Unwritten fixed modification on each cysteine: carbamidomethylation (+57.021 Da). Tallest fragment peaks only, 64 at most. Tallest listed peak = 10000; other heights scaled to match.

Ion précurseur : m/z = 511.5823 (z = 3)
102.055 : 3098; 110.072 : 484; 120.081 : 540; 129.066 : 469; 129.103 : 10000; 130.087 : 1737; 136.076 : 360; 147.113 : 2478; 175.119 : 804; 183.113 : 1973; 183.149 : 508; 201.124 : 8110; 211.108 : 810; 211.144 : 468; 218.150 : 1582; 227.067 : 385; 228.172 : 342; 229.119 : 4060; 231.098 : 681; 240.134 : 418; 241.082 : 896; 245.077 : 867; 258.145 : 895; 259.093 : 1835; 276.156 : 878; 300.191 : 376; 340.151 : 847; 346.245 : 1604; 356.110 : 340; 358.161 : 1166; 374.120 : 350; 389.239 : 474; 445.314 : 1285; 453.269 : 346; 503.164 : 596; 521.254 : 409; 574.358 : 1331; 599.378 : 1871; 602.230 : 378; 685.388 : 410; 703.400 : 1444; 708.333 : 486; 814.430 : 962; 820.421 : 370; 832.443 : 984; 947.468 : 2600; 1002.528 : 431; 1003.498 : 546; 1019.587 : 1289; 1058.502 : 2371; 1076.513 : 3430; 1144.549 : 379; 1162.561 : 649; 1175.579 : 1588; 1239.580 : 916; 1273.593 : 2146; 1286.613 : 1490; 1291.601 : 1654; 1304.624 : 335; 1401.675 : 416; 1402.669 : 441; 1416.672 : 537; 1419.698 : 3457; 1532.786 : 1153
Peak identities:
- imm E, 102.055
- y1-H2O, 129.103
- y1-NH3, 130.087
- y1, 147.113
- a2, 201.124
- b2-H2O, 211.108
- y2, 218.150
- ED-H2O internal, 227.067
- VK internal, 228.172
- b2, 229.119
- EE-CO internal, 231.098
- EE-H2O internal, 241.082
- ED internal, 245.077
- EE internal, 259.093
- b3-H2O, 340.151
- y3, 346.245
- EDE-H2O internal, 356.110
- b3, 358.161
- EDE internal, 374.120
- y4, 445.314
- EDEE internal, 503.164
- y5, 574.358
- y6-H2O, 685.388
- y6, 703.400
- y12-H2O++, 708.333
- y7-H2O, 814.430
- y7, 832.443
- y8, 947.468
- y9-H2O, 1058.502
- y9, 1076.513
- y10, 1175.579
- y11-H2O, 1286.613
- y11, 1304.624
Suggested sequence: VEEVEDEEEVKAK [high]
Mods: none
Calculated monoisotopic mass: 1531.7253 Da
Precursor error: -0.2 ppm
Explained intensity: 70%
Cleavages seen: 11 of 12
Protein match: Nuclear migration protein nudC (Tb07.5F10.150, Q57UQ9)
Taxon: Trypanosoma brucei
Precursor neutral mass: 1531.725 Da
Order taken from the database: V1-E2

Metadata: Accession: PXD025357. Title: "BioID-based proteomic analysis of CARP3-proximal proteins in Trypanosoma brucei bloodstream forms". Taxon: Trypanosoma brucei. Sample details: material: cells; time: bloodstream form. The digest was prepared with trypsin. Recorded on Q Exactive. Fragments with a clear isotope pattern were recalculated as singly charged ions.